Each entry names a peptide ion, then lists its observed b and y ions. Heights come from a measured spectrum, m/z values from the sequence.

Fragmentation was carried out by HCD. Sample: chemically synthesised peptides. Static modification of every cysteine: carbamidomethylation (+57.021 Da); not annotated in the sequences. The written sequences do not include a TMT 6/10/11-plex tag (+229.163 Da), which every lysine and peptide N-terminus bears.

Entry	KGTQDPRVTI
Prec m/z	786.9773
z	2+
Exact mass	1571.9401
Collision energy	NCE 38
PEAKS
(494.795 40)[b(5)^2] (585.372 1000)[y(5)] (587.428 50)[b(1)]
(621.372 10)[b(7)^2] (644.450 10)[b(2)] (873.556 20)[b(4)]
(988.583 590)[b(5)]

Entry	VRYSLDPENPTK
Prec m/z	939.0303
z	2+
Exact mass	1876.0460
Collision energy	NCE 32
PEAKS
(376.276 80)[y(1)] (477.323 10)[y(2)] (485.340 30)[b(2)]
(574.376 170)[y(3)] (652.346 20)[b(9)^2] (688.419 90)[y(4)]
(848.519 20)[b(5)] (914.514 800)[y(6)] (963.546 1000)[b(6)]
(1029.541 10)[y(7)] (1189.641 40)[b(8)] (1303.684 40)[b(9)]

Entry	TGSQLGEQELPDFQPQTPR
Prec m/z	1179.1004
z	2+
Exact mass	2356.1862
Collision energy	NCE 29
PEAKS
(175.119 40)[y(1)] (272.172 210)[y(2)] (331.218 170)[b(1)]
(373.219 70)[y(3)] (388.239 80)[b(2)] (475.271 130)[b(3)]
(501.278 20)[y(4)] (598.331 540)[y(5)] (603.330 370)[b(4)]
(716.414 350)[b(5)] (726.389 140)[y(6)] (773.435 130)[b(6)]
(873.458 1000)[y(7)] (902.478 340)[b(7)] (988.485 40)[y(8)]
(1030.537 190)[b(8)] (1085.537 760)[y(9)] (1159.579 530)[b(9)]
(1198.621 250)[y(10)] (1272.663 670)[b(10)] (1327.664 110)[y(11)]
(1455.723 150)[y(12)] (1484.743 470)[b(12)] (1584.765 60)[y(13)]
(1631.811 60)[b(13)] (1641.787 220)[y(14)] (1754.871 90)[y(15)]
(1759.870 200)[b(14)] (1882.929 20)[y(16)] (1969.961 20)[y(17)]
(1984.981 10)[b(16)]

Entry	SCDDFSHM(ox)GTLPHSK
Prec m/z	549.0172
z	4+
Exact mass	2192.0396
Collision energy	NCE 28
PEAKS
(300.687 40)[y(3)^2] (349.213 500)[y(4)^2] (376.276 280)[y(1)]
(418.227 290)[y(9)^3] (447.238 160)[y(10)^3] (463.308 1000)[y(2)]
(484.790 240)[y(7)^2] (496.261 370)[y(11)^3] (539.727 240)[b(7)^2]
(558.308 390)[y(8)^2] (577.587 180)[b(13)^3] (592.260 150)[b(3)]
(600.367 260)[y(3)] (606.598 70)[b(14)^3] (613.244 150)[b(8)^2]
(626.837 220)[y(9)^2] (670.353 110)[y(10)^2] (692.279 180)[b(10)^2]
(697.419 110)[y(4)] (707.287 460)[b(4)] (743.887 60)[y(11)^2]
(748.821 310)[b(11)^2] (854.355 110)[b(5)] (941.387 160)[b(6)]

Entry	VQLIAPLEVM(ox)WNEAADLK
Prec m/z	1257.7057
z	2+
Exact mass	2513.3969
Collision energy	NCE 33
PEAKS
(329.239 270)[b(1)] (376.276 270)[y(1)] (457.297 380)[b(2)]
(489.360 620)[y(2)] (570.381 590)[b(3)] (604.387 140)[y(3)]
(675.424 120)[y(4)] (683.465 860)[b(4)] (746.461 140)[y(5)]
(754.502 1000)[b(5)] (851.555 10)[b(6)] (875.504 60)[y(6)]
(880.958 40)[y(13)^2] (916.477 10)[y(14)^2] (964.639 50)[b(7)]
(989.547 70)[y(7)] (1093.682 80)[b(8)] (1175.626 60)[y(8)]
(1192.750 70)[b(9)] (1322.661 30)[y(9)] (1339.786 20)[b(10)]
(1421.730 20)[y(10)] (1760.909 50)[y(13)] (1768.951 30)[b(13)]
(1831.946 20)[y(14)]

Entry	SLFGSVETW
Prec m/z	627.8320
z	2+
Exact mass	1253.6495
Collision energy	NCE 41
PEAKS
(205.097 450)[y(1)] (306.145 160)[y(2)] (317.202 230)[b(1)]
(430.286 330)[b(2)] (577.355 300)[b(3)] (634.376 490)[b(4)]
(721.408 1000)[b(5)] (820.477 260)[b(6)] (949.519 220)[b(7)]

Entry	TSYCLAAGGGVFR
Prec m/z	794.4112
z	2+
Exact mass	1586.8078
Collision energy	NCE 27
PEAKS
(175.119 1000)[y(1)] (322.187 120)[y(2)] (331.218 980)[b(1)]
(418.250 450)[b(2)] (581.313 370)[b(3)] (592.320 250)[y(6)]
(663.357 280)[y(7)] (734.394 410)[y(8)] (741.344 380)[b(4)]
(847.478 290)[y(9)] (854.428 510)[b(5)] (925.465 440)[b(6)]
(1007.509 380)[y(10)] (1167.567 250)[b(10)] (1170.572 210)[y(11)]
(1257.604 510)[y(12)] (1266.635 330)[b(11)] (1413.703 160)[b(12)]

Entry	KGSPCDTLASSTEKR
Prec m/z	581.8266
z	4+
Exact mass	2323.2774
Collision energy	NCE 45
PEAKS
(175.119 310)[y(1)] (266.692 200)[y(2)^2] (294.218 60)[b(1)^2]
(322.728 90)[b(2)^2] (331.213 10)[y(3)^2] (366.244 330)[b(3)^2]
(425.253 20)[y(5)^2] (468.769 40)[y(6)^2] (494.786 110)[b(5)^2]
(504.288 70)[y(7)^2] (532.377 110)[y(2)] (552.300 1000)[b(6)^2]
(560.830 70)[y(8)^2] (587.428 50)[b(1)] (602.823 370)[b(7)^2]
(611.354 150)[y(9)^2] (659.365 90)[b(8)^2] (661.419 20)[y(3)]
(668.867 30)[y(10)^2] (694.884 40)[b(9)^2] (717.396 10)[b(14)^3]
(731.482 40)[b(3)] (738.400 10)[b(10)^2] (748.882 50)[y(11)^2]
(797.409 40)[y(12)^2] (849.499 60)[y(5)] (869.436 30)[y(14)^2]
(936.531 100)[y(6)] (1007.568 140)[y(7)] (1103.592 50)[b(6)]
(1120.652 40)[y(8)] (1204.640 40)[b(7)] (1221.700 40)[y(9)]
(1336.727 20)[y(10)] (1496.758 20)[y(11)] (1593.810 20)[y(12)]

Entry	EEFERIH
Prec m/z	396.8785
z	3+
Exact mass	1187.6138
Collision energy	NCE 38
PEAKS
(156.077 1000)[y(1)] (213.135 40)[y(3)^2] (269.161 130)[y(2)]
(277.656 30)[y(4)^2] (351.190 40)[y(5)^2] (359.213 830)[b(1)]
(425.262 210)[y(3)] (460.737 470)[b(5)^2] (488.255 710)[b(2)]
(554.305 300)[y(4)] (635.324 180)[b(3)] (701.373 100)[y(5)]
(764.366 190)[b(4)] (830.416 60)[y(6)]

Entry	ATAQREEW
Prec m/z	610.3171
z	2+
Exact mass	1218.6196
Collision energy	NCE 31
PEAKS
(205.097 220)[y(1)] (301.207 180)[b(1)] (334.140 30)[y(2)]
(379.230 330)[b(5)^2] (402.255 130)[b(2)] (443.751 210)[b(6)^2]
(473.292 270)[b(3)] (508.272 1000)[b(7)^2] (619.283 50)[y(4)]
(747.342 60)[y(5)] (818.379 150)[y(6)] (919.427 460)[y(7)]
(1015.537 30)[b(7)]

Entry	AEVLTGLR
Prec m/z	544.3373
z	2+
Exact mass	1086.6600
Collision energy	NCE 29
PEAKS
(175.119 1000)[y(1)] (288.203 30)[y(2)] (301.207 300)[b(1)]
(345.224 60)[y(3)] (430.250 400)[b(2)] (446.272 70)[y(4)]
(529.318 400)[b(3)] (559.356 140)[y(5)] (642.402 500)[b(4)]
(658.425 420)[y(6)] (743.450 430)[b(5)] (787.467 330)[y(7)]
(800.472 810)[b(6)] (913.556 610)[b(7)]

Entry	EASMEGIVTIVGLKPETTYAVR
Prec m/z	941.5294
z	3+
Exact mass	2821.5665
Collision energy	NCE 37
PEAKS
(175.119 466)[y(1)] (274.187 52)[y(2)] (345.224 34)[y(3)]
(359.213 379)[b(1)] (430.250 259)[b(2)] (508.288 52)[y(4)]
(517.282 293)[b(3)] (609.336 52)[y(5)] (647.372 155)[y(9)^2]
(648.322 224)[b(4)] (703.914 86)[y(10)^2] (710.383 224)[y(6)]
(732.425 310)[y(11)^2] (777.365 379)[b(5)] (781.959 190)[y(12)^2]
(834.386 1000)[b(6)] (838.501 86)[y(13)^2] (889.025 103)[y(14)^2]
(936.479 1000)[y(8)] (944.055 310)[b(14)^2] (947.471 724)[b(7)]
(1023.612 52)[y(17)^2] (1046.539 328)[b(8)] (1057.103 34)[b(16)^2]
(1088.133 34)[y(18)^2] (1147.587 241)[b(9)] (1197.169 34)[y(20)^2]
(1232.688 86)[y(21)^2] (1260.671 69)[b(10)] (1275.200 34)[b(20)^2]
(1293.736 155)[y(9)] (1324.735 52)[b(21)^2] (1359.739 103)[b(11)]
(1406.820 103)[y(10)] (1416.761 69)[b(12)] (1463.842 379)[y(11)]
(1529.845 52)[b(13)] (1562.910 207)[y(12)] (1675.994 52)[y(13)]
(1777.042 69)[y(14)] (1876.110 34)[y(15)]

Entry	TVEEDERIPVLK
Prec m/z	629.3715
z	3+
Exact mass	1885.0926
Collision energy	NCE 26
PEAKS
(331.218 10)[b(1)] (343.244 20)[y(4)^2] (376.276 20)[y(1)]
(430.286 10)[b(2)] (477.837 50)[y(6)^2] (489.360 10)[y(2)]
(542.358 1000)[y(7)^2] (544.775 60)[b(7)^2] (559.329 20)[b(3)]
(599.871 40)[y(8)^2] (601.317 40)[b(8)^2] (664.393 30)[y(9)^2]
(685.481 70)[y(4)] (688.371 20)[b(4)] (755.919 20)[b(11)^2]
(778.448 20)[y(11)^2] (798.565 20)[y(5)] (803.398 510)[b(5)]
(932.441 20)[b(6)]